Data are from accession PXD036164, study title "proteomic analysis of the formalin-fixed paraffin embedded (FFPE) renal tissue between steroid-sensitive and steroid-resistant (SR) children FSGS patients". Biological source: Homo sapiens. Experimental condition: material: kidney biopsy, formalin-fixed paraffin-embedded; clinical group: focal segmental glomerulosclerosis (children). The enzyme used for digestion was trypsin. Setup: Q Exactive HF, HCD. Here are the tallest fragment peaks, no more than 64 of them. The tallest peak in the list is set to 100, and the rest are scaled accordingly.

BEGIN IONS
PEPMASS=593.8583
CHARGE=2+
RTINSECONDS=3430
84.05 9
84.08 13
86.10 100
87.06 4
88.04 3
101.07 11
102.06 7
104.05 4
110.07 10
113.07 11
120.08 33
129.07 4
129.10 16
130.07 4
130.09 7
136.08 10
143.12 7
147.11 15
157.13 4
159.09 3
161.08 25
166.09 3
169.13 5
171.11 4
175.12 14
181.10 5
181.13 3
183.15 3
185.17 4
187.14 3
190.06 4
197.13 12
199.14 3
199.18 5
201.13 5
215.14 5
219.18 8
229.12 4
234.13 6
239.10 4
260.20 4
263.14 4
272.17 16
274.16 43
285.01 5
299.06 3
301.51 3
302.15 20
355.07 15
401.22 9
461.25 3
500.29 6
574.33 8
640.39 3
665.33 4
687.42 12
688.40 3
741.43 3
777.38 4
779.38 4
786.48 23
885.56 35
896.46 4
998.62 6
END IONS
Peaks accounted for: y1 at 175.12, y4 at 461.25, y5 at 574.33, y6 at 687.42, y7 at 786.48, y8 at 885.56, y9 at 998.62, b2 at 302.15, b3 at 401.22, b4 at 500.29, a1 at 161.08, a2 at 274.16, internal VV at 199.14, imm(Q-NH3) at 84.05, imm(L/I) at 86.10, imm(Q) at 101.07, imm(M) at 104.05
First choice: (+57.02)-MLVVLLQGTR
Posterior probability: 60%
Other candidates: M(+57.02)LVVLLQGTR [25%]
The fragments leave the site open.
Source protein: Annexin A6 (ANXA6, P08133) | Protein's organism: Homo sapiens